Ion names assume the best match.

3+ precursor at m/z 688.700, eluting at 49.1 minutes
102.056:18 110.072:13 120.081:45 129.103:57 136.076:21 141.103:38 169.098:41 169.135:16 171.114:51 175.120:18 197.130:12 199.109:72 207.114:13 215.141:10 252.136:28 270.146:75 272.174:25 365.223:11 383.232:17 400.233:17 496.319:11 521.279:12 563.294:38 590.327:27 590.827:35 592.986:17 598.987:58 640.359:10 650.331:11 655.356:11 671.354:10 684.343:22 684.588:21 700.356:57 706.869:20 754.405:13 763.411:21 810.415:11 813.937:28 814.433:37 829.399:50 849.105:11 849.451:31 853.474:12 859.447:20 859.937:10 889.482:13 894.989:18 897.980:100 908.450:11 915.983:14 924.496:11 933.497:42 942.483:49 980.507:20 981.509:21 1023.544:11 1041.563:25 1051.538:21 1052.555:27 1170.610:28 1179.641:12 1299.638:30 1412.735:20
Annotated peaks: 102.056 is imm(E), 110.072 is imm(H), 136.076 is imm(Y), 141.103 is internal-PA-CO, 169.098 is internal-PA, 171.114 is a2, 175.120 is y1, 197.130 is internal-TL-H2O, 199.109 is b2, 215.141 is internal-TL, 252.136 is b3-H2O, 270.146 is b3, 272.174 is y2, 383.232 is internal-PATL, 400.233 is y3, 496.319 is internal-PATLL, 521.279 is y8^2, 563.294 is y4, 598.987 is y15^3, 650.331 is y10^2, 700.356 is y5, 706.869 is y11^2, 754.405 is y12-H2O^2, 763.411 is y12^2, 813.937 is y13^2, 814.433 is y13^2 13C, 829.399 is y6, 849.451 is y14^2, 889.482 is y15-NH3^2, 897.980 is y15^2, 924.496 is y16-H2O^2, 933.497 is y16^2, 942.483 is y7, 1023.544 is b10, 1041.563 is y8, 1170.610 is y9, 1299.638 is y10, 1412.735 is y11
Candidate sequences:
  TPAPATLLEEVIEHYQPR: 99%
Formula: C93H146N24O29 | Monoisotopic mass: 2063.0688 Da | Explained intensity: 70% | Backbone bonds with an ion: 16 of 17 | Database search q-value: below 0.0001 | Precursor neutral mass: 2063.078 Da

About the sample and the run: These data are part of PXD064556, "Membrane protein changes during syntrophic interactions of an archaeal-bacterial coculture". Species in the dataset: Nitratidesulfovibrio vulgaris str. Hildenborough and Methanococcus maripaludis S2. The sample: material: whole cells; medium: CCMA medium, anaerobic, 37 °C; time: stationary phase. The peptides come from proteins digested with trypsin. Which instrument and fragmentation? Orbitrap Exploris 480 and HCD.